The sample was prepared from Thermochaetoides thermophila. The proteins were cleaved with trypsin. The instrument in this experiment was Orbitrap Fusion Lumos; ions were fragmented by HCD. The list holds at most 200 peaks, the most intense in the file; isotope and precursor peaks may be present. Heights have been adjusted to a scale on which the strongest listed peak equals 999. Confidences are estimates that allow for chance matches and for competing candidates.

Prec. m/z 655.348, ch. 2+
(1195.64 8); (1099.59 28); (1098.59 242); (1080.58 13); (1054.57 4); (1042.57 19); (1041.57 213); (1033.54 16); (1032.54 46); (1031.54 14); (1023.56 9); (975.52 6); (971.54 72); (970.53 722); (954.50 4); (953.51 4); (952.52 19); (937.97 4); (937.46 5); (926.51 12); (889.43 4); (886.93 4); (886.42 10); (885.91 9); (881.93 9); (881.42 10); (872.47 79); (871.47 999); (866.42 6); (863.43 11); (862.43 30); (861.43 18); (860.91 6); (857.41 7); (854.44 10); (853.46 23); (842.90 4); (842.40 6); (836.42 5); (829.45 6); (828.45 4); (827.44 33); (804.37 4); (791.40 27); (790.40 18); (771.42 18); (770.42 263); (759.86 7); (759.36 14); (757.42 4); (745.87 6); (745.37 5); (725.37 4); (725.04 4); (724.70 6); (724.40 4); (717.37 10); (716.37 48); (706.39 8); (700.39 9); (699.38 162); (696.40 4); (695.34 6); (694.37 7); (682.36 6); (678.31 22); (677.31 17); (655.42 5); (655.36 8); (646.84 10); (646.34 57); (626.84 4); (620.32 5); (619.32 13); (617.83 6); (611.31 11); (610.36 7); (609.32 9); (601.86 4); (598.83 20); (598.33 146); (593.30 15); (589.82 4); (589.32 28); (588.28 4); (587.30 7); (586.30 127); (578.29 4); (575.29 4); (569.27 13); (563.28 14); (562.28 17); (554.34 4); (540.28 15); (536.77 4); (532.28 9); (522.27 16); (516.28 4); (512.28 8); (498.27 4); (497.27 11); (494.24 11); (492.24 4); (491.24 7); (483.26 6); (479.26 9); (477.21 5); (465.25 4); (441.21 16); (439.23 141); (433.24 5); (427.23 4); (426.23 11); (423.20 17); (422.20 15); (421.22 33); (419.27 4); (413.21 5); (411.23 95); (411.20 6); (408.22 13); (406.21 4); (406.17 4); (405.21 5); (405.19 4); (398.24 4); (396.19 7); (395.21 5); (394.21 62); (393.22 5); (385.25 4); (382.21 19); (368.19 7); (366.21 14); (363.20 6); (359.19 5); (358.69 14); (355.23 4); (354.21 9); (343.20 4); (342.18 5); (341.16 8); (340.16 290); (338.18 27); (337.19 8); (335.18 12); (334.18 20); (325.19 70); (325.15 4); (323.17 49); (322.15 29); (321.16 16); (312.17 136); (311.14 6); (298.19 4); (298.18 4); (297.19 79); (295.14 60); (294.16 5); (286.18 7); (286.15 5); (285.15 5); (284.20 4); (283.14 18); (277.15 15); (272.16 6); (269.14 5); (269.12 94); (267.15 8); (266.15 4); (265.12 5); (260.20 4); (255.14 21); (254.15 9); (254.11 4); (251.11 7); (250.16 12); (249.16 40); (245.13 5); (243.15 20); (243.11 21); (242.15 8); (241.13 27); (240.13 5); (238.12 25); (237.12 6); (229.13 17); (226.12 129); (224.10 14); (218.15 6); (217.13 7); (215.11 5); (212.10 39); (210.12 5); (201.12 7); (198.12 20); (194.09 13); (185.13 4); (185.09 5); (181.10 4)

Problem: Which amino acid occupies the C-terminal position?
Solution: Arginine [R].

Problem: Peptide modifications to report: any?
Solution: Nope.

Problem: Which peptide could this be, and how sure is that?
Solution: GGPGAVTALFTYR - firm, 99%

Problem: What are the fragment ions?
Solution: 185.13 internal AL; 194.09 b3-H2O; 201.12 internal VT; 212.10 b3; 226.12 internal PGA; 237.12 internal TY-CO; 241.13 a4; 251.11 b4-H2O; 254.15 internal AVT-H2O; 265.12 internal TY; 269.12 b4; 272.16 internal AVT; 283.14 internal GPGA; 286.18 internal TAL; 312.17 a5; 321.16 y2-NH3; 322.15 b5-H2O; 325.19 internal PGAV; 338.18 y2; 340.16 b5; 341.16 b5 isotope; 343.20 internal AVTA; 385.25 internal VTAL; 411.23 a6; 421.22 b6-H2O; 422.20 y3-NH3; 426.23 internal PGAVT; 427.23 y7-H2O^2; 433.24 internal TALF; 439.23 b6; 497.27 internal PGAVTA; 498.27 internal PGAVTA isotope; 512.28 y9-H2O^2; 522.27 b7-H2O; 540.28 b7; 569.27 y4-NH3; 586.30 y4; 587.30 y4 isotope; 589.32 y11-H2O^2; 589.82 y11-H2O^2 isotope; 593.30 b8-H2O; 598.33 y11^2; 598.83 y11^2 isotope; 611.31 b8; 617.83 y12-H2O^2; 626.84 y12^2; 646.34 precursor-H2O^2; 646.84 precursor-H2O^2 isotope; 682.36 y5-NH3; 696.40 a9; 699.38 y5; 700.39 y5 isotope; 706.39 b9-H2O; 724.40 b9; 770.42 y6; 771.42 y6 isotope; 853.46 b10-H2O; 854.44 y7-NH3; 871.47 b10; 872.47 b10 isotope; 952.52 y8-H2O; 953.51 y8-NH3; 954.50 b11-H2O; 970.53 y8; 971.54 y8 isotope; 1023.56 y9-H2O; 1041.57 y9; 1042.57 y9 isotope; 1080.58 y10-H2O; 1098.59 y10; 1099.59 y10 isotope; 1195.64 y11

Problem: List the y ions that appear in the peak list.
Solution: y2, y4, y5, y6, y8, y9, y10, y11 and y12.